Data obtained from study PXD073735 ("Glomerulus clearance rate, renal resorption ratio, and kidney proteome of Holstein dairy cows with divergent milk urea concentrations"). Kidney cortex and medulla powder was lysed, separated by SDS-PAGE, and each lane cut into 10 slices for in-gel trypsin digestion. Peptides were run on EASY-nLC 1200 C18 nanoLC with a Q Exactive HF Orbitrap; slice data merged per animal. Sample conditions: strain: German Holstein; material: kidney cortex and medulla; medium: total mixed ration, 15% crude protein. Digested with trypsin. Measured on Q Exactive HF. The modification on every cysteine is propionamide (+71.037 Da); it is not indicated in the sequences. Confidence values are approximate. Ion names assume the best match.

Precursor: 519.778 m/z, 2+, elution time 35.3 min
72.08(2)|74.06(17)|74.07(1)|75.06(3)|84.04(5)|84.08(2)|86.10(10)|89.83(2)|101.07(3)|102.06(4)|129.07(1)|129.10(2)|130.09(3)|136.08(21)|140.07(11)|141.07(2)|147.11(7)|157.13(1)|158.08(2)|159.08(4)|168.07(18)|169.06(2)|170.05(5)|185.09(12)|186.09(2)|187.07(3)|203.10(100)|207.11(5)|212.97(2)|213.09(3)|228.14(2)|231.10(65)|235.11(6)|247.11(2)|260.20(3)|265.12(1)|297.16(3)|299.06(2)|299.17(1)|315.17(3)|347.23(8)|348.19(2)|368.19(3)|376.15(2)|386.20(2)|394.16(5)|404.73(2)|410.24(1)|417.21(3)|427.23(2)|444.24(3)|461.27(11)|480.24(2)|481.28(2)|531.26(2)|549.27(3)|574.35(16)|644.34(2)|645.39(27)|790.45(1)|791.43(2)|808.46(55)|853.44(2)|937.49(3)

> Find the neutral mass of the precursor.
From (m/z − 1.00728) × 2 we get 1037.541 Da.

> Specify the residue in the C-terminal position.
K (lysine).

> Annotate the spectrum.
203.10 a2, 231.10 b2, 808.46 y7, 645.39 y6, 136.08 Y immonium, 74.06 a1, 574.35 y5, 461.27 y4, 86.10 L/I immonium, 347.23 y3, 147.11 y1, 235.11 int(YA), 207.11 int(YA-CO), 394.16 b3, 84.04 E-H2O immonium, 102.06 E immonium, 130.09 y1-NH3, 213.09 b2-H2O, 444.24 y4-NH3, 260.20 y2, 937.49 y8, 315.17 int(LNS), 297.16 int(LNS-H2O), 84.08 K-NH3 immonium, 404.73 y7^2, 129.10 y1-H2O, 386.20 int(ALNS), 376.15 b3-H2O, 791.43 y7-NH3, 228.14 int(LN), 348.19 int(YAL), 790.45 y7-H2O, 299.17 int(ALN)

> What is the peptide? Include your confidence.
- TEYALNSIK: 99%

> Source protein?
Neprilysin (MME, E1BPL8), residues 700 to 708.

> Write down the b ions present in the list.
b2 and b3.

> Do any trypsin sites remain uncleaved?
Missed sites: 0.

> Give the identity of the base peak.
Identity of m/z 203.10: a2 - the first 2 residues (TE), charge 1+, minus CO.